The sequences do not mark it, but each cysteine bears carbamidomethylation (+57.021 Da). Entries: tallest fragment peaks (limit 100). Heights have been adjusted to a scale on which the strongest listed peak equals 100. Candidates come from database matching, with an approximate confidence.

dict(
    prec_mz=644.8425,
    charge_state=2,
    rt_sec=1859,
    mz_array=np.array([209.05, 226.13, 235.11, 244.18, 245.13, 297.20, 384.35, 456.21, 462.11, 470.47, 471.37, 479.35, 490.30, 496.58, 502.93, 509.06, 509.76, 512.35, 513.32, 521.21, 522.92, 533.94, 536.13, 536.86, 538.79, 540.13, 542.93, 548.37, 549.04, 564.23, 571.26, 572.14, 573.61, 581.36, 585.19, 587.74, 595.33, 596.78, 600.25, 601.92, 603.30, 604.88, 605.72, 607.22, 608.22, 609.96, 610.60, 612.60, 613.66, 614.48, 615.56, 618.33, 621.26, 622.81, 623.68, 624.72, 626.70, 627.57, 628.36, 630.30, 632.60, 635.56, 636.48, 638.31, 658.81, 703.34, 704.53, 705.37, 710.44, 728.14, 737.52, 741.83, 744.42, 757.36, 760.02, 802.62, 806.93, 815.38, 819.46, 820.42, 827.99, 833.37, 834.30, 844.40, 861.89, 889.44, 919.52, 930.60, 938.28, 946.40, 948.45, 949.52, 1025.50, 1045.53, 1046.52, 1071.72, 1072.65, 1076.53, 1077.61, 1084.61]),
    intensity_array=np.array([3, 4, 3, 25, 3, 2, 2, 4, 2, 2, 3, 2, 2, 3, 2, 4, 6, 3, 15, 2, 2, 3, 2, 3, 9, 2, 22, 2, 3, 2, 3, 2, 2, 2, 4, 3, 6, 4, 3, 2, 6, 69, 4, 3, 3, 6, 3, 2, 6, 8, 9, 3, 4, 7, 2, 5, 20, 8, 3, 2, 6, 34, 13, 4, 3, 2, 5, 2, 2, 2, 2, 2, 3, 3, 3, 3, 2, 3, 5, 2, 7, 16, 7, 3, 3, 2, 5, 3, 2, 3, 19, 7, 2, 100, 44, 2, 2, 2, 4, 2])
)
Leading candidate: VLKEDTFPDPK
Probability: 0.99
Lower-ranked matches: nothing close
Modifications: none; Monoisotopic mass: 1287.6711 Da; Precursor mass error: -0.5 ppm; Intensity explained: 42%; Bonds covered: 7 of 10; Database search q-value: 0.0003; Neutral mass: 1287.670 Da; Residues whose order the peaks leave open: V1-L2, D5-T6, P10-K11
Peaks accounted for: 226.13 [y2-18], 244.18 [y2], 456.21 [y4], 538.79 [y9^2], 603.30 [y5], 635.56 [p-18^2], 815.38 [b7-18], 819.46 [y7], 820.42 [y7 isotope], 833.37 [b7], 834.30 [b7 isotope], 930.60 [b8], 948.45 [y8], 949.52 [y8 isotope], 1045.53 [b9], 1046.52 [b9 isotope]

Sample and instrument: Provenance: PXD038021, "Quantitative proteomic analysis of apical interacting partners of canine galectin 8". Source organism: Canis lupus familiaris. Sample conditions: treatment: GST-galectin 8 pull-down; extract: apical biotinylation and two-step affinity purification. Peptides were generated by digestion with trypsin. Acquired on LTQ Orbitrap Elite with CID. MS2 resolution: low (0.5 m/z tolerance).